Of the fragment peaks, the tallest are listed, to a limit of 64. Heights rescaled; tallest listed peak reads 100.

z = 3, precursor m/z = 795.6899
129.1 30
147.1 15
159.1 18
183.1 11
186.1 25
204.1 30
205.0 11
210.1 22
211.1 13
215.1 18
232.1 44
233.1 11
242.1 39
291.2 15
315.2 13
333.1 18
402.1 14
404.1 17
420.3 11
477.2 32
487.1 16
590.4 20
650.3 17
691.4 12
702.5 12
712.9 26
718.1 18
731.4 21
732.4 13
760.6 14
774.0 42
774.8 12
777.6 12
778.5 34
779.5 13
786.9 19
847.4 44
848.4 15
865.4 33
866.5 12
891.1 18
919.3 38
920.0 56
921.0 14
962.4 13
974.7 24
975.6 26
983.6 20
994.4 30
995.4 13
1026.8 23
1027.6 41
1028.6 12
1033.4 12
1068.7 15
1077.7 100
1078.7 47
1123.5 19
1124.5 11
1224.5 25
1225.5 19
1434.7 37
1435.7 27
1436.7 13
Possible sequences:
1. AC[Carbamidomethyl]TSQ[Deamidated]GC[Carbamidomethyl]GKPITEESSTLGEGSK [uncertain, 40%]
2. something else [uncertain, 60%]
Interpreted peaks: 129.1 y1-H2O+ | 147.1 y1+ | 204.1 a2+ | 232.1 b2+ | 291.2 y3+ | 315.2 b3-H2O+ | 333.1 b3+ | 402.1 b4-H2O+ or y4-H2O+ | 420.3 y4+ | 477.2 y5+ | 590.4 y6+ | 691.4 y7+ | 718.1 y14++ | 778.5 y8+ | 779.5 y8+ isotope | 847.4 y9-H2O+ or b16++ | 865.4 y9+ | 866.5 y9+ isotope | 919.3 y18++ | 983.6 y19++ or b19++ | 994.4 y10+ | 995.4 y10+ isotope | 1026.8 y20++ | 1068.7 y21-H2O++ | 1077.7 y21++ | 1123.5 y11+ | 1124.5 y11+ isotope | 1224.5 y12+ | 1225.5 y12+ isotope | 1434.7 y14+ | 1435.7 y14+ isotope

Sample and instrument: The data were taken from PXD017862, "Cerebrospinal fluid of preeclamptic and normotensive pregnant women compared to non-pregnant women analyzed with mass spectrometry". The sample originates from Homo sapiens. The study asks whether pregnancy-related proteins in cerebrospinal fluid are associated with preeclampsia. CSF collected at spinal anesthesia from preeclamptic women, normotensive pregnant women and non-pregnant women was compared by label-free proteomics. Experimental condition: material: cerebrospinal fluid; clinical group: non-pregnant. Protease for the digest: trypsin. The measurements used Orbitrap Fusion Lumos as the mass spectrometer and HCD for fragmentation. The fragment scans are low resolution (about ±0.5 m/z).